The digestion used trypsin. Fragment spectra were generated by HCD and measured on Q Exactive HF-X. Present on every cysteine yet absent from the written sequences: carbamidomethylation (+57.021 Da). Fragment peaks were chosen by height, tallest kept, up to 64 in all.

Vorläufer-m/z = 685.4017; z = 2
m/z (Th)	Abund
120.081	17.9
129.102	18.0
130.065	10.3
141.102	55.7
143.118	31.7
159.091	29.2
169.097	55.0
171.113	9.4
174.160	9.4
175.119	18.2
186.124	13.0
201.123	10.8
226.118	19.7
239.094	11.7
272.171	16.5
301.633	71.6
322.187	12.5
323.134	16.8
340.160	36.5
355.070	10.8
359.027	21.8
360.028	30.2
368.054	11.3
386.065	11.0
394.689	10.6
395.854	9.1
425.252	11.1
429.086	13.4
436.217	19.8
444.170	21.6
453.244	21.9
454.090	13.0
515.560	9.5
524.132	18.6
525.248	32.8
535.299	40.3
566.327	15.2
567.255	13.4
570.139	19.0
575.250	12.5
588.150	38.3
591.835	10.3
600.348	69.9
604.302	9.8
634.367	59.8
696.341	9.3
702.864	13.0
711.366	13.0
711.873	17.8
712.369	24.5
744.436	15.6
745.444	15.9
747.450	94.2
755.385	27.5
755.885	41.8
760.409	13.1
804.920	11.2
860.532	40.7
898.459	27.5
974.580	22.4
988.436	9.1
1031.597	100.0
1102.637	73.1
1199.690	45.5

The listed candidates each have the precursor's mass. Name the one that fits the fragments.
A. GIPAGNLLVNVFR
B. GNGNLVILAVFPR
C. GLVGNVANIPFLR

GIPAGNLLVNVFR (A).

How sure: near certain
Fragment assignments:
m/z 120.081: F immonium
m/z 143.118: a2
m/z 171.113: b2
m/z 175.119: y1
m/z 226.118: internal PAG
m/z 322.187: y2
m/z 340.160: internal PAGN
m/z 453.244: internal PAGNL
m/z 535.299: y4
m/z 566.327: internal PAGNLL
m/z 591.835: y11-NH3++
m/z 600.348: y11++
m/z 634.367: y5
m/z 747.450: y6
m/z 860.532: y7
m/z 974.580: y8
m/z 1031.597: y9
m/z 1102.637: y10
m/z 1199.690: y11